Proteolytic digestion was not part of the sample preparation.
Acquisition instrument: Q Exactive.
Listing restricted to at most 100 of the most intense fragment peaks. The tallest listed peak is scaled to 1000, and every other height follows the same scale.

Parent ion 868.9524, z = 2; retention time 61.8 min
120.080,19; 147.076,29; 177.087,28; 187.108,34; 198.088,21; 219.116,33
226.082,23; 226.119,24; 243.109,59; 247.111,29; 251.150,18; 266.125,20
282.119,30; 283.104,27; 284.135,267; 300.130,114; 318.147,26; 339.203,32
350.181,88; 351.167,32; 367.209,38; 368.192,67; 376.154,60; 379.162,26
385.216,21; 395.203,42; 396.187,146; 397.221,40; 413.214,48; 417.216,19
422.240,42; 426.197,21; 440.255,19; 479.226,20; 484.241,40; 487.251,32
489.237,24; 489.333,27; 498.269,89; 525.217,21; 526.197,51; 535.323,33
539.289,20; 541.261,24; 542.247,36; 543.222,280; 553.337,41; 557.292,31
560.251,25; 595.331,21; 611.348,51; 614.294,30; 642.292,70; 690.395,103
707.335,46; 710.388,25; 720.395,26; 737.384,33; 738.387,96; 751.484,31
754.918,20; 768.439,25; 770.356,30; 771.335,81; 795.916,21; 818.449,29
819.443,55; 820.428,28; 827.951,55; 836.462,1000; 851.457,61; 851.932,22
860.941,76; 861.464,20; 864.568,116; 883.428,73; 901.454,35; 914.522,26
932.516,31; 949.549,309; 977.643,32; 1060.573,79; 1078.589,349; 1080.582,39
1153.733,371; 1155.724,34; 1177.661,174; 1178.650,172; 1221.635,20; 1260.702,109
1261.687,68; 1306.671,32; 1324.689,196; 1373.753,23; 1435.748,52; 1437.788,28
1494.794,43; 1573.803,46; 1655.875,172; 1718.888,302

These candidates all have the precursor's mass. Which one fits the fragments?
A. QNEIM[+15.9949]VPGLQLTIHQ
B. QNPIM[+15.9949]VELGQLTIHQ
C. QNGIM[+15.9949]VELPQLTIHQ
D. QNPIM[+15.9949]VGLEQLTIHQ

C

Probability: 99%
Peak identities: {"147.076": "y1", "284.135": "y2", "397.221": "y3", "498.269": "y4", "611.348": "y5", "836.462": "y7", "949.549": "y8", "1078.589": "y9", "1177.661": "y10", "1324.689": "y11", "1437.788": "y12", "1494.794": "y13", "243.109": "b2", "300.130": "b3", "413.214": "b4", "560.251": "b5", "901.454": "b8", "795.916": "b14^2+", "266.125": "y2-H2O", "818.449": "y7-H2O", "819.443": "y7-NH3", "932.516": "y8-NH3", "1060.573": "y9-H2O", "1260.702": "y11-CH4SO", "1306.671": "y11-H2O", "710.388": "y12-H2O^2+", "226.082": "b2-NH3", "282.119": "b3-H2O", "283.104": "b3-NH3", "395.203": "b4-H2O", "396.187": "b4-NH3", "542.247": "b5-H2O", "543.222": "b5-NH3", "642.292": "b6-NH3", "770.356": "b7-H2O", "771.335": "b7-NH3", "883.428": "b8-H2O", "1221.635": "b11-H2O", "1435.748": "b13-H2O", "1573.803": "b14-NH3", "219.116": "int. M[+15.9949]V-CO", "226.119": "int. PQ", "247.111": "int. M[+15.9949]V", "251.150": "int. IH", "318.147": "int. GIM[+15.9949]", "339.203": "int. LPQ", "376.154": "int. M[+15.9949]VE", "417.216": "int. GIM[+15.9949]V", "489.237": "int. IM[+15.9949]VE", "553.337": "int. PQLTI", "690.395": "int. PQLTIH"}